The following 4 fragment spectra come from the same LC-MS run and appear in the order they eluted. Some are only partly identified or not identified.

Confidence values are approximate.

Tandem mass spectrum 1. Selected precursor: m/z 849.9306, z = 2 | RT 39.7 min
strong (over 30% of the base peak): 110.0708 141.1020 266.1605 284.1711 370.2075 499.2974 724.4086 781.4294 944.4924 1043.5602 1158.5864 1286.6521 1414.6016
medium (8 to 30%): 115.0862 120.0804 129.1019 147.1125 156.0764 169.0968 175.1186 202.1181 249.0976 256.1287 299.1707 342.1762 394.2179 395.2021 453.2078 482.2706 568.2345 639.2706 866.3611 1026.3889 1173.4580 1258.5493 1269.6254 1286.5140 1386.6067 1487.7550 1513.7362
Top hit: APSR(cit)QDVYGPQPQVR - 99%
Formula: C73H115N23O24 | Intensity explained: 56% | Bond coverage: 10 of 14 | Order not shown by the fragments: A1-P2, P10-Q11, P12-V14
Fragment assignments: {"175.1186": "y1", "499.2974": "y4", "724.4086": "y6", "781.4294": "y7", "944.4924": "y8", "1043.5602": "y9", "1158.5864": "y10", "1286.6521": "y11", "169.0968": "b2", "256.1287": "b3", "482.2706": "y4-17", "1269.6254": "y11-17", "1513.7362": "y13-17", "395.2021": "b4-18", "639.2706": "b6-17", "141.1020": "a2", "342.1762": "internal-PSR(cit)"}

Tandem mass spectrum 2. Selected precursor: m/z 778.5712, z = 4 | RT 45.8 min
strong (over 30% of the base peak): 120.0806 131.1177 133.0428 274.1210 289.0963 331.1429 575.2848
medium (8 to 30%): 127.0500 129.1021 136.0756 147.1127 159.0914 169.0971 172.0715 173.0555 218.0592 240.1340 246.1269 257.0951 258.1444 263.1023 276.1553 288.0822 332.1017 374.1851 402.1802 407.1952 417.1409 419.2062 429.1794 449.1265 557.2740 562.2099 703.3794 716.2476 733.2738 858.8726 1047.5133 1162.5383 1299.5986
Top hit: LC(cam)GAC(cam)GNFDGDQTN(deam)DWHDSQEKPAMEK - 40%; alternatively LC(cam)GAC(cam)GNFDGDQTNDWHDSQEKPAMEK as its M+1 isotope - 25%; alternatively LC(cam)GAC(cam)GNFDGDQ(deam)TNDWHDSQEKPAMEK - 25%; alternatively LC(cam)GAC(cam)GN(deam)FDGDQTNDWHDSQEKPAMEK - 5%
Fragment assignments, taking the likeliest candidate: {"147.1127": "y1", "276.1553": "y2", "407.1952": "y3", "575.2848": "y5", "703.3794": "y6", "1047.5133": "y9", "1162.5383": "y10", "1299.5986": "y11", "274.1210": "b2", "331.1429": "b3", "402.1802": "b4", "562.2099": "b5", "733.2738": "b7", "129.1021": "y1-18", "258.1444": "y2-18", "557.2740": "y5-18", "716.2476": "b7-17", "246.1269": "a2", "374.1851": "a4", "169.0971": "internal-PA", "172.0715": "internal-GN", "173.0555": "internal-DG", "218.0592": "internal-C(cam)G", "263.1023": "internal-FD", "288.0822": "internal-DGD", "289.0963": "internal-C(cam)GA", "332.1017": "internal-C(cam)GN", "417.1409": "internal-N(deam)DW", "429.1794": "internal-PAME", "449.1265": "internal-C(cam)GAC(cam)", "120.0806": "Imm-F", "133.0428": "Imm-C(cam)", "159.0914": "Imm-W"}

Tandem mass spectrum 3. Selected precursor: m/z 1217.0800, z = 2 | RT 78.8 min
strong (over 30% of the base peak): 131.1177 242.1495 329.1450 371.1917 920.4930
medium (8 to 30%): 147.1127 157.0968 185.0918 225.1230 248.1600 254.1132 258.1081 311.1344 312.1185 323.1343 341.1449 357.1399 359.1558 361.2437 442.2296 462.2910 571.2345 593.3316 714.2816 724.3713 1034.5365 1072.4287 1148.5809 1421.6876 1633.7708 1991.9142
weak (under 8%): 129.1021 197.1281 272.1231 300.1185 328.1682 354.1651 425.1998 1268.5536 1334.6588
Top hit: LQEAPSSSPDSWNNPVMMTLTK - 99%
Formula: C104H165N27O36S2 | Intensity explained: 87% | Bond coverage: 15 of 21 | Order not shown by the fragments: L1-Q2, P5-S8, P9-D10, P15-V16
Fragment assignments: {"147.1127": "y1", "248.1600": "y2", "361.2437": "y3", "462.2910": "y4", "593.3316": "y5", "724.3713": "y6", "920.4930": "y8", "1034.5365": "y9", "1148.5809": "y10", "1334.6588": "y11", "1421.6876": "y12", "1633.7708": "y14", "1991.9142": "y18", "242.1495": "b2", "371.1917": "b3", "442.2296": "b4", "129.1021": "y1-18", "225.1230": "b2-17", "354.1651": "b3-17", "425.1998": "b4-17", "157.0968": "internal-PS-28", "185.0918": "internal-PS", "197.1281": "internal-PV", "254.1132": "internal-PSS-18", "258.1081": "internal-QE", "272.1231": "internal-PSS", "300.1185": "internal-SPD", "311.1344": "internal-QEA-18", "328.1682": "internal-PVM", "329.1450": "internal-QEA", "359.1558": "internal-PSSS", "571.2345": "internal-PSSSPD", "714.2816": "internal-PDSWNN"}

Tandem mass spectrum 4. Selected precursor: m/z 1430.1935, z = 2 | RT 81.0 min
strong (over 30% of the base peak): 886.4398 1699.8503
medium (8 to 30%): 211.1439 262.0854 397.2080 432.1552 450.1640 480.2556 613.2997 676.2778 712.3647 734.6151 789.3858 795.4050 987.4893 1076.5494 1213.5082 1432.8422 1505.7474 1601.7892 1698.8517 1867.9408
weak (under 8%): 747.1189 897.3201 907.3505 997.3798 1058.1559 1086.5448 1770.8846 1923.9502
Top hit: NM(ox)TSPIADFPAPPPYSAVTPPPDAFSR - 90%
Formula: C130H191N31O40S | Intensity explained: 67% | Bond coverage: 9 of 26 | Order not shown by the fragments: N1-M2, T3-S4, P5-A11, P13-A17, P21-D23, A24-R27
Fragment assignments: {"480.2556": "y4", "789.3858": "y7", "886.4398": "y8", "987.4893": "y9", "1086.5448": "y10", "1601.7892": "y15", "1698.8517": "y16", "262.0854": "b2", "450.1640": "b4", "432.1552": "b4-18", "211.1439": "internal-PI", "397.2080": "internal-PIAD", "613.2997": "internal-PPPYSA", "1699.8503": "y16 iso1"}

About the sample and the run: Source organism: Homo sapiens. A draft map of the human proteome built by deep proteomic profiling of 30 histologically normal human samples: 17 adult tissues, 7 fetal tissues and 6 purified primary blood cell types. Each sample was fractionated at protein level (SDS-PAGE gel) or peptide level (basic reversed-phase), and each fraction was analysed by high-resolution LC-MS/MS on two Orbitrap instruments. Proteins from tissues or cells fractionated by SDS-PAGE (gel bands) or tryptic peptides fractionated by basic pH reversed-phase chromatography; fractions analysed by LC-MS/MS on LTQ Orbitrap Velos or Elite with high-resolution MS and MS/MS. The sample: clinical group: histologically normal; time: adult; material: rectum; extract: basic reversed-phase peptide fractionation; method: basic reversed-phase fractionation, LTQ Orbitrap Elite; fraction: 19. The peptides result from digestion with trypsin. Fragmentation was done with HCD.